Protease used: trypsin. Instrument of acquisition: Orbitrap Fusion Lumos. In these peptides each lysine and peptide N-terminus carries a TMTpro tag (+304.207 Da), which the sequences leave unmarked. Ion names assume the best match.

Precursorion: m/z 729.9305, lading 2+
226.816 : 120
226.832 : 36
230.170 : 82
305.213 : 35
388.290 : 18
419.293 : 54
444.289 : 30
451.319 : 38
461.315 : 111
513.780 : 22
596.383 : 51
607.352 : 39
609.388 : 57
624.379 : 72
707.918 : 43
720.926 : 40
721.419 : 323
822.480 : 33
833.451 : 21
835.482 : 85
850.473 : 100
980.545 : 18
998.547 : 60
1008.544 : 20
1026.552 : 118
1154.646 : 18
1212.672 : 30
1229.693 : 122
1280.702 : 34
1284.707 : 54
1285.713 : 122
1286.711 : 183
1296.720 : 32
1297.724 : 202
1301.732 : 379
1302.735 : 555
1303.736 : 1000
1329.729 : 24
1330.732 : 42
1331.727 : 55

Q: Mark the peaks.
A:
y1 +K: 451.319
y3 +GT: 609.388
y5 +PE: 835.482
y6 +Y: 998.547
b1 +R: 461.315
b2 +Y: 624.379
b4 +PE: 850.473
b6 +GT: 1008.544
y6-H2O: 980.545
b2-NH3: 607.352
b4-NH3: 833.451
a2: 596.383
a4: 822.480
precursor-H2O++: 720.926
tag ion: 305.213

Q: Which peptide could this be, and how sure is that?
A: RYPEGTK
Estimated probability: 99%
Also possible: none close

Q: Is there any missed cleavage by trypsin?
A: The peptide has 1, after R1.